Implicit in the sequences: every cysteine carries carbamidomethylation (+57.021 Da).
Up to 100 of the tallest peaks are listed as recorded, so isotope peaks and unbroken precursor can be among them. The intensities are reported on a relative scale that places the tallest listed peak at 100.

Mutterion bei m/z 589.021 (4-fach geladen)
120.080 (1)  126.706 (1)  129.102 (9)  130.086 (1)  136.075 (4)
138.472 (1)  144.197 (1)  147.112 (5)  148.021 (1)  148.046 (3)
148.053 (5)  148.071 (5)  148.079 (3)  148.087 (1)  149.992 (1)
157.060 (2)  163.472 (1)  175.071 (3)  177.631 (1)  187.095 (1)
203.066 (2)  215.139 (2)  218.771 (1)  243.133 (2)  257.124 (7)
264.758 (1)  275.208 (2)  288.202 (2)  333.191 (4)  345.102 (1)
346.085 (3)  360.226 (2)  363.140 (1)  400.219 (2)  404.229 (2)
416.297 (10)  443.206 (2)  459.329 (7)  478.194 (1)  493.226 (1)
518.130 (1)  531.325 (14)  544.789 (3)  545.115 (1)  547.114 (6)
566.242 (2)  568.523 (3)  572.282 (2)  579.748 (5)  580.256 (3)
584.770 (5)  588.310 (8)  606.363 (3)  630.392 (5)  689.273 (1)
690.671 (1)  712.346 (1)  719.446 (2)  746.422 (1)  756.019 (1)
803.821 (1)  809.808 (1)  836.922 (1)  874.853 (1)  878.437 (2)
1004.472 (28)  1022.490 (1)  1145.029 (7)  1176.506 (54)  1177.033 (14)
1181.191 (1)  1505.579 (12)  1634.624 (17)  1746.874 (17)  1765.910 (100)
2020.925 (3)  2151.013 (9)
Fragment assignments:
147.112,y1
275.208,y2
459.329,y4
606.363,y5
719.446,y6
360.226,y6++
572.282,y9++
2151.013,y17
756.019,y18+++
203.066,b2
1505.579,b12
1634.624,b13
129.102,y1-H2O
130.086,y1-NH3
2020.925,y16-NH3
175.071,a2
584.770,precursor-NH3++++
1177.033,precursor++
136.075,Imm-Y
First choice: SDLEMQYETLQEELM[Oxidation]ALKK with a calcium ion in place of two protons (+37.947 Da); the site is not settled 0.90
Protein's organism: Homo sapiens
Neutral mass: 2352.055 Da

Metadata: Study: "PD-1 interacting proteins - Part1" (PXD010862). The sample was sourced from Mus musculus. Experimental condition: material: CD4+ effector T cells; extract: Strep-Tactin affinity purification of PD-1 complexes. The protease here was trypsin. Tandem mass spectra were obtained on Orbitrap Fusion Lumos. The software merged each recognised isotope cluster into one peak at charge 1.